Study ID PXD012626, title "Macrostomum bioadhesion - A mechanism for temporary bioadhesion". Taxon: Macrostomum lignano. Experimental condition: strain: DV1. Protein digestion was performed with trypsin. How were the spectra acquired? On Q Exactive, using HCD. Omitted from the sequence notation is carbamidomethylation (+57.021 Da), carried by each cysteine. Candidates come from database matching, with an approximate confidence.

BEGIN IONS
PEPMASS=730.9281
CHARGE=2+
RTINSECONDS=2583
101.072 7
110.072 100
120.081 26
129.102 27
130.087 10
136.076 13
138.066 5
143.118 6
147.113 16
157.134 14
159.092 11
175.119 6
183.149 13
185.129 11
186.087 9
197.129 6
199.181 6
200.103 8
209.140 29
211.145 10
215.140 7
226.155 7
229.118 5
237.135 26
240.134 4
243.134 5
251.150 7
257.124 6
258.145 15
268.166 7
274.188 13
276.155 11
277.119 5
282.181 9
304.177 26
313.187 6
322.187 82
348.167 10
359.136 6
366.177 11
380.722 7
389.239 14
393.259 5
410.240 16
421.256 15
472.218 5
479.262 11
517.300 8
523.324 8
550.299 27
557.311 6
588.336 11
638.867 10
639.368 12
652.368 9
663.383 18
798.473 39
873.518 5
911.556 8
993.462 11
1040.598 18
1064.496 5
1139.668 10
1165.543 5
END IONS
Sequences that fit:
1) AIHVEIPLAQLEK (prob. 99%)
Modifications: none
Formula: C67H113N17O19
Monoisotopic mass: 1459.8399 Da
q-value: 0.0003
Precursor neutral mass: 1459.842 Da
Order not fixed by the main ion series: A1-I2
Assignments: y1+ = 147.113; y2+ = 276.155; y3+ = 389.239; y4+ = 517.300; y5+ = 588.336; y7+ = 798.473; y8+ = 911.556; y9+ = 1040.598; y10+ = 1139.668; y11++ = 638.867; b2+ = 185.129; b3+ = 322.187; b4+ = 421.256; b5+ = 550.299; b6+ = 663.383; b7++ = 380.722; b8+ = 873.518; y1-H2O+ = 129.102; y1-NH3+ = 130.087; y2-H2O+ = 258.145; b3-H2O+ = 304.177; a2+ = 157.134; a4+ = 393.259; int. IP-CO = 183.149; int. AQ = 200.103; int. HV-CO = 209.140; int. IP = 211.145; int. EI-CO = 215.140; int. VE = 229.118; int. HV = 237.135; int. EI = 243.134; int. IH = 251.150; int. PLA = 282.181; int. LAQ = 313.187; int. HVE-H2O = 348.167; int. HVE = 366.177; int. PLAQ = 410.240; int. IHVE = 479.262; int. PLAQL = 523.324; int. PLAQLE = 652.368; immonium Q = 101.072; immonium H = 110.072; y11++ isotope = 639.368